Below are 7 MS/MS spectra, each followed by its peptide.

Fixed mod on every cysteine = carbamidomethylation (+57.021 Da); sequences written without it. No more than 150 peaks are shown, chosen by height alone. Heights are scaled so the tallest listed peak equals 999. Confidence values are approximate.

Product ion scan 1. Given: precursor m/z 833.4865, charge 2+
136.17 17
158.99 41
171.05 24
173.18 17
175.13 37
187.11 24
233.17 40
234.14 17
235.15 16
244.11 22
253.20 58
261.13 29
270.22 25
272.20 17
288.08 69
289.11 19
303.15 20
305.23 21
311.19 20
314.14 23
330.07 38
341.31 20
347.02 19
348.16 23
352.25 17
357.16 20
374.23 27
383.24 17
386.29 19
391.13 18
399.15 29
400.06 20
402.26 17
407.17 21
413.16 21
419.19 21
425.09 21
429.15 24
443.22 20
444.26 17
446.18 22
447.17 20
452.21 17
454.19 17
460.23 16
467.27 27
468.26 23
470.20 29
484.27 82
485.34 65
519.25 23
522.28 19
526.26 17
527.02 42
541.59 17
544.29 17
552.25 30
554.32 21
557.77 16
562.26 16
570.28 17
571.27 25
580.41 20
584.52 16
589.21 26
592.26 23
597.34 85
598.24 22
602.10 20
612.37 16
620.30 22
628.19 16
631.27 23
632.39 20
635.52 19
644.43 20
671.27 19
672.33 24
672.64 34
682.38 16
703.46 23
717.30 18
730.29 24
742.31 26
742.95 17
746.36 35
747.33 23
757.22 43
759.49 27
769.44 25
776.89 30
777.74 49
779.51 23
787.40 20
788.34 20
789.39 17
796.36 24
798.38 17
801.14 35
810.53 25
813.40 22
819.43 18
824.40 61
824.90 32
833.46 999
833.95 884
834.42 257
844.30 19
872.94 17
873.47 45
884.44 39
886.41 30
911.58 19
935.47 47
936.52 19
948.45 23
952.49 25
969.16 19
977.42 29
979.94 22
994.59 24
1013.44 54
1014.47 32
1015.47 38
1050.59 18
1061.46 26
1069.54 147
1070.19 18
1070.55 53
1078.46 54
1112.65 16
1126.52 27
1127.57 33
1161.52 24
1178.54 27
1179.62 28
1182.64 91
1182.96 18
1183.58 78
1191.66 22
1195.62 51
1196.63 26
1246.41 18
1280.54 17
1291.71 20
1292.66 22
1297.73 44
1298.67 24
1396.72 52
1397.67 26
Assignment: LRVDLPVNSPSLISR
Est. probability: 99%
Explained peaks:
y1	175.13
y2-H2O	244.11
b2-NH3	253.20
b2	270.22
a3	341.31
b3-NH3	352.25
y3-H2O	357.16
b4-NH3	467.27
b4	484.27
b5-NH3	580.41
b5	597.34
b5 M+1	598.24
y6	672.33
y7	759.49
p-H2O++	824.40
y8	873.47
b9	994.59
y10	1069.54
b11	1178.54
y11	1182.64
b12	1291.71
y12	1297.73
y12 M+1	1298.67
y13	1396.72
y13 M+1	1397.67

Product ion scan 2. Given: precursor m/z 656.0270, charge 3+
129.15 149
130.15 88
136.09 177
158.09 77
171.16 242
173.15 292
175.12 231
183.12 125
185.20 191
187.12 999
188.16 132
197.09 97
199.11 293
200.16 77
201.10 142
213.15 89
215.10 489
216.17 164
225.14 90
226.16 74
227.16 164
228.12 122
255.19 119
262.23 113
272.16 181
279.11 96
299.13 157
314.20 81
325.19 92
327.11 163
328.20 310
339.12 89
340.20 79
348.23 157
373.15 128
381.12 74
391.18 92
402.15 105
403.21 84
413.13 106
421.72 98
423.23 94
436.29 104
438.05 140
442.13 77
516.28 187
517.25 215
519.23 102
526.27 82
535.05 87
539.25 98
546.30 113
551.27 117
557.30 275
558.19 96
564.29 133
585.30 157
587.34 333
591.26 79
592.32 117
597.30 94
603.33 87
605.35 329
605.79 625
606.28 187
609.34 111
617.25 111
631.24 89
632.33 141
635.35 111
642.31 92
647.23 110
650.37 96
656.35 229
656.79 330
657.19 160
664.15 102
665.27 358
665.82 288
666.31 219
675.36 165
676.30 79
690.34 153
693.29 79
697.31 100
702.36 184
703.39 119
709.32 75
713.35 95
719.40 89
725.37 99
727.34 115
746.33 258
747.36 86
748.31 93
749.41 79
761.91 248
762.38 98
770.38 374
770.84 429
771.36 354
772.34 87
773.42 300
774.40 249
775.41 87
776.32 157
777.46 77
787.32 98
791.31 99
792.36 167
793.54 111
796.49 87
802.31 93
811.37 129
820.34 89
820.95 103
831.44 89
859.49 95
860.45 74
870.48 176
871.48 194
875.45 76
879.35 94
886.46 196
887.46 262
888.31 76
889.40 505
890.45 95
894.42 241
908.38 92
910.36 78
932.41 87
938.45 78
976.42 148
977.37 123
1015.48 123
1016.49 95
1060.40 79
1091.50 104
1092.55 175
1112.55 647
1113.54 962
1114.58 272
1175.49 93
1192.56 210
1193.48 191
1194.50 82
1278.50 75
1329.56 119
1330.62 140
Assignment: TLLVPIHTDALCLKEDK
Est. probability: 99%
Explained peaks:
a2	187.12
b2-H2O	197.09
b2	215.10
y2	262.23
b3	328.20
y3	391.18
y4	519.23
y9++	546.30
y5	632.33
y11++	665.27
y13++	770.84
y6	792.36
y6 M+1	793.54
b8	875.45
b16++	910.36
y8	976.42
y9	1091.50
y10	1192.56
y10 M+1	1193.48
y11	1329.56

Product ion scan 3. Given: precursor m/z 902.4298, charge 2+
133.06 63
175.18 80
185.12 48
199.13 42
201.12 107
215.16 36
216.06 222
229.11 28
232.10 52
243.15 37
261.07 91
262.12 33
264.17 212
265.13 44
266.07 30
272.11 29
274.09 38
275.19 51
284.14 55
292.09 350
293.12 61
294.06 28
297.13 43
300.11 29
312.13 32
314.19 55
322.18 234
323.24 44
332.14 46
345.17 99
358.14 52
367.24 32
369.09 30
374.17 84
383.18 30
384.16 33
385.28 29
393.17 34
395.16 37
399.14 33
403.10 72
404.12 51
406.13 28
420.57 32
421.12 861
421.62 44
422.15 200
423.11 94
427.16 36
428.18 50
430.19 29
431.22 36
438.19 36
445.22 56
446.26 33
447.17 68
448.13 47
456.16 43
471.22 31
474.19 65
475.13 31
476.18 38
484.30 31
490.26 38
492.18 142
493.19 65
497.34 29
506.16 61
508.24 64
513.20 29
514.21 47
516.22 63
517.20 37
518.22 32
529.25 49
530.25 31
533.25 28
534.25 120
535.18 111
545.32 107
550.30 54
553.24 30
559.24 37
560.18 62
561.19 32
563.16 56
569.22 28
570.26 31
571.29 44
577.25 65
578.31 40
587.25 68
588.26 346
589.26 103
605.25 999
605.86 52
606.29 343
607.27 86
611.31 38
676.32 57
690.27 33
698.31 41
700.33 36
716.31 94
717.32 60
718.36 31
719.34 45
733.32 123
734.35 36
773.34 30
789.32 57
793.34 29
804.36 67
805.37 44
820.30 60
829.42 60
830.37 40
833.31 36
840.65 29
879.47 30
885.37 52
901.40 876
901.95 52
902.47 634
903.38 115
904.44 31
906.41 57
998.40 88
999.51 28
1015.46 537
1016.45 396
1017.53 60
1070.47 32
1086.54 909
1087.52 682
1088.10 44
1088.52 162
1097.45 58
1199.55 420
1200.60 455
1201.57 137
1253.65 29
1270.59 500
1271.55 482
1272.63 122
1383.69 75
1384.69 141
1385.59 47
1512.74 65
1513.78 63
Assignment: CMEIAIANPAQPGEFR
Est. probability: 99%
Explained peaks:
a1	133.06
y1	175.18
a2	264.17
b2-H2O	274.09
b2	292.09
y2	322.18
a3	393.17
b3-H2O	403.10
b3	421.12
y4-H2O	490.26
a4	506.16
y4	508.24
b4-H2O	516.22
b4	534.25
a5	577.25
y5-NH3	588.26
y5-NH3 M+1	589.26
y5 or b5	605.25
a6	690.27
b6-H2O	700.33
y6-NH3	716.31
y6	733.32
y6 M+1	734.35
b7	789.32
y7	804.36
y7 M+1	805.37
b8-H2O	885.37
y9-NH3	998.40
y9-NH3 M+1	999.51
y9	1015.46
y9 M+1	1016.45
y10	1086.54
y10 M+1	1087.52
y11	1199.55
y12-NH3	1253.65
y12	1270.59
y12 M+1	1271.55
y13	1383.69
y14	1512.74
y14 M+1	1513.78

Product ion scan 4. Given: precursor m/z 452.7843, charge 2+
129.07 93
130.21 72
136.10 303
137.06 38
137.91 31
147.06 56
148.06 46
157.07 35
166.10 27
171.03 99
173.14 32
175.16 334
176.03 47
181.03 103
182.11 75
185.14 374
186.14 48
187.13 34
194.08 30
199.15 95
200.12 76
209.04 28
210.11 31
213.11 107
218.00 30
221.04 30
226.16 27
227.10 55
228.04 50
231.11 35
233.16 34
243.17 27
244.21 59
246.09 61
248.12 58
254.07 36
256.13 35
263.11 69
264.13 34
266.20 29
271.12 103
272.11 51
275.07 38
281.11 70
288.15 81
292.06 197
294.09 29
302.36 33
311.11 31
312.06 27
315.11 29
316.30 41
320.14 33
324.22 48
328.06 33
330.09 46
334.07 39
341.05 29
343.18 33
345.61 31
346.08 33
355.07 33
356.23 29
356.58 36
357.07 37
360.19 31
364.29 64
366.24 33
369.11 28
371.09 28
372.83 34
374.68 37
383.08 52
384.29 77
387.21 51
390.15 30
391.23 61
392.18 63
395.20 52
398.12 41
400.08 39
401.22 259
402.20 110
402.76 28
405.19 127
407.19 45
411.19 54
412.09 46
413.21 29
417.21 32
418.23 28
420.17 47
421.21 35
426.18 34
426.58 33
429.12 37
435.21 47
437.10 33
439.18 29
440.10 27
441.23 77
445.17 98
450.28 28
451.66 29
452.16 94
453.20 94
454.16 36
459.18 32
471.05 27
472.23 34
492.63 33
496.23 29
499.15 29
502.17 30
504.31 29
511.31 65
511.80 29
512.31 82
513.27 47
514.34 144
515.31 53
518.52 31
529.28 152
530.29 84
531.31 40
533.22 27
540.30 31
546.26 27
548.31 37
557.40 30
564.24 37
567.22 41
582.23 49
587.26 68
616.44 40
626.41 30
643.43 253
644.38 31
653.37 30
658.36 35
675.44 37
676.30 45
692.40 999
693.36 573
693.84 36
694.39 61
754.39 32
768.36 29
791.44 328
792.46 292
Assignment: IVYQLLR
Est. probability: 99%
Explained peaks:
immonium Y	136.10
y1	175.16
a2	185.14
b2	213.11
y2-NH3	271.12
y2	288.15
y3	401.22
b4	504.31
y4-NH3	512.31
y4	529.28
y5	692.40
y5 M+1	693.36
y6	791.44

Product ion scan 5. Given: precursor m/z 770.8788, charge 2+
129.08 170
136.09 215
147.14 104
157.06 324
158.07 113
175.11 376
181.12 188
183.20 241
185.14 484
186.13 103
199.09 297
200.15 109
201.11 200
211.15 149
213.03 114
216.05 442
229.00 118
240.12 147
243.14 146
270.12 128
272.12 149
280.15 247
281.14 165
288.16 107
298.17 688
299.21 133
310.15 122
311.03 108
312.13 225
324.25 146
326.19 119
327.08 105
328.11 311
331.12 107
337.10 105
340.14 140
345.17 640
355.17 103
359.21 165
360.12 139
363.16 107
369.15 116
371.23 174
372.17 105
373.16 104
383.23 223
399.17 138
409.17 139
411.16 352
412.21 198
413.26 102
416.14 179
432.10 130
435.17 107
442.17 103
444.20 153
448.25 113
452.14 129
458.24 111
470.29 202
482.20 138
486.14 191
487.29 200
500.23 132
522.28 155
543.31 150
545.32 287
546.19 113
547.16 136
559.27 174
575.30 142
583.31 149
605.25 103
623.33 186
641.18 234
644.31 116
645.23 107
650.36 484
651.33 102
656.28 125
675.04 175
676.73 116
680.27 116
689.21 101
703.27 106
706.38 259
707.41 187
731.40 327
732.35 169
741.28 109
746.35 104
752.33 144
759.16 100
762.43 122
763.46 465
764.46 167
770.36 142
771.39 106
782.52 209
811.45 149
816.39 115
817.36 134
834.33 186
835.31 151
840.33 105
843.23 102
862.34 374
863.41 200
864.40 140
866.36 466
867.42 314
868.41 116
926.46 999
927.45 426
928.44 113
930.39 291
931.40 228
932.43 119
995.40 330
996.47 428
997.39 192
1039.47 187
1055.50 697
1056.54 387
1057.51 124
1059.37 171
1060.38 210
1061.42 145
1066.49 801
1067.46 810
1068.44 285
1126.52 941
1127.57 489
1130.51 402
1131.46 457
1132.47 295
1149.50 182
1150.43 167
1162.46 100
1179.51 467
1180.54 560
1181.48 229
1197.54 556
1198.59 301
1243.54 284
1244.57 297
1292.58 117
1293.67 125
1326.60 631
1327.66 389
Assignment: SPILAECFTLM(+15.99)SR
Est. probability: 90%
Explained peaks:
a2	157.06
y1	175.11
b2	185.14
a3	270.12
b3-H2O	280.15
b3	298.17
a4	383.23
y3	409.17
b4	411.16
b5	482.20
y4	522.28
y5	623.33
y7	930.39
y8	1059.37
y9	1130.51
y10	1243.54

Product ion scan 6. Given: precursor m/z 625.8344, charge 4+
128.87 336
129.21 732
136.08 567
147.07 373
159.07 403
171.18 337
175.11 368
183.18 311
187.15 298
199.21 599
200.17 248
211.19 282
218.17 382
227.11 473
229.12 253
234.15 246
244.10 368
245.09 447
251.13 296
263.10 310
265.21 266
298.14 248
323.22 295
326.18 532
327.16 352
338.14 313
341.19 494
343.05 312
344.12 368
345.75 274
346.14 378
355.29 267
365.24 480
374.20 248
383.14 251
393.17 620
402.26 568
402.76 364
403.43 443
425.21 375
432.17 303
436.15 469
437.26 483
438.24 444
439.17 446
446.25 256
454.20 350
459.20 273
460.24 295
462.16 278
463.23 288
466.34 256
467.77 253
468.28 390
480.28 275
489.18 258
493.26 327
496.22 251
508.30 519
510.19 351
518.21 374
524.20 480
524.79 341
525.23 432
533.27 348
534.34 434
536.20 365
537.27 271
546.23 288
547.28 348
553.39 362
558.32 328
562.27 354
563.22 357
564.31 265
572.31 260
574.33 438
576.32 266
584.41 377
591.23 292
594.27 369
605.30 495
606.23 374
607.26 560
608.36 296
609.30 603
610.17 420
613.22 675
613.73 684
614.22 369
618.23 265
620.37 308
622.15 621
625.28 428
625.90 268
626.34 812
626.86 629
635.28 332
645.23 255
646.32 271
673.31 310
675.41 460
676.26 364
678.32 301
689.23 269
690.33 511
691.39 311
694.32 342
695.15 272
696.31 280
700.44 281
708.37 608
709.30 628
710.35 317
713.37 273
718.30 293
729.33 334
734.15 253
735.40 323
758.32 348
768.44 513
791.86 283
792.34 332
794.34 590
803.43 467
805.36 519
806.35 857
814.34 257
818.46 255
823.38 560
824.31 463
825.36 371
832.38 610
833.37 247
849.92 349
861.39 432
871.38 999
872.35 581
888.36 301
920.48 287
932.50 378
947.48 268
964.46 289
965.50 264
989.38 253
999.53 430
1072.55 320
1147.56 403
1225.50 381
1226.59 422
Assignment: KPLDVHLMIVEPEKYVEDFAK
Est. probability: 99%
Explained peaks:
immonium Y	136.08
y1	147.07
y2	218.17
b6++	345.75
y3	365.24
b10+++	383.14
b4	454.20
y4-H2O	462.16
y4-NH3	463.23
b8++	467.77
y4	480.28
b5	553.39
y5-H2O	591.23
y5	609.30
y10++	613.22
b6	690.33
y6	708.37
b7	803.43
y7	871.38
y7 M+1	872.35
y8	999.53
y10	1225.50

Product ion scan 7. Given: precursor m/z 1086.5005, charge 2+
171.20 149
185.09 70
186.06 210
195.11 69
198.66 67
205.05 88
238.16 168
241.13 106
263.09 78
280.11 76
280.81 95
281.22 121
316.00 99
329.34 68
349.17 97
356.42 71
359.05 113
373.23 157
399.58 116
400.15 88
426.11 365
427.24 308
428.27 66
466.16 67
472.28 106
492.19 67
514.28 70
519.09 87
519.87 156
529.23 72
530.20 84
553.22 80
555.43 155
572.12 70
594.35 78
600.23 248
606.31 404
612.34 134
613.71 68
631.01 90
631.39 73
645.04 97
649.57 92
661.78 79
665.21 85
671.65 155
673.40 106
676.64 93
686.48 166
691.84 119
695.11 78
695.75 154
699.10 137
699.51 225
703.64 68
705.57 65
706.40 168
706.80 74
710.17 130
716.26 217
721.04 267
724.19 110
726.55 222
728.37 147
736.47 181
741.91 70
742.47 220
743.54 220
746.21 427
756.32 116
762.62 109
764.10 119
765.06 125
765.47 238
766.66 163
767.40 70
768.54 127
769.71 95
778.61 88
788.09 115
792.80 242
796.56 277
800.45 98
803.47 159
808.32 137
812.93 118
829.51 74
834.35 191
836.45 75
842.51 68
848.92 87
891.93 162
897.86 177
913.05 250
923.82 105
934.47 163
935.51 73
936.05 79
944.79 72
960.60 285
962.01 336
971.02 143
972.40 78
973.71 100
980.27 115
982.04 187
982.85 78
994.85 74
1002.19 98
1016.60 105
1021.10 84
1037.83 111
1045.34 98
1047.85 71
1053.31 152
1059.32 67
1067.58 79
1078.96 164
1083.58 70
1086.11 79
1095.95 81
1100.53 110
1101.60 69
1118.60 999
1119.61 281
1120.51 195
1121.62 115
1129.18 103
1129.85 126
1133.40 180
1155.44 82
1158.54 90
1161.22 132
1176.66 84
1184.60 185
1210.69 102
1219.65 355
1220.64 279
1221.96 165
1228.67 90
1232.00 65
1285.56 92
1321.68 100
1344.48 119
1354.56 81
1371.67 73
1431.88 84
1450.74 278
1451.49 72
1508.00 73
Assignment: (-17.03)-QEGQPTVETTPSTSVQQEDK
Est. probability: 90%
Explained peaks:
b2	241.13
b3-H2O	280.11
b3-NH3	281.22
y3-H2O	373.23
b4	426.11
y4	519.09
b6-H2O	606.31
b7-NH3	706.40
y6-H2O	728.37
y6	746.21
b8-H2O	834.35
y8	934.47
y10	1118.60
y10 M+1	1119.61
y11	1219.65
b13-H2O	1321.68

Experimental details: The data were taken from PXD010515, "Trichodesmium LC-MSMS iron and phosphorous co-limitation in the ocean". Organism of origin: Trichodesmium erythraeum IMS101. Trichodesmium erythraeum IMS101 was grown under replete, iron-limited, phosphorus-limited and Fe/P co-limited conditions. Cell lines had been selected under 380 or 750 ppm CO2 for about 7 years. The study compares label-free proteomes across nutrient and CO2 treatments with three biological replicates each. The proteins underwent trypsin digestion. Mass spectrometer: Orbitrap Fusion. MS2 resolution: low (0.5 m/z tolerance).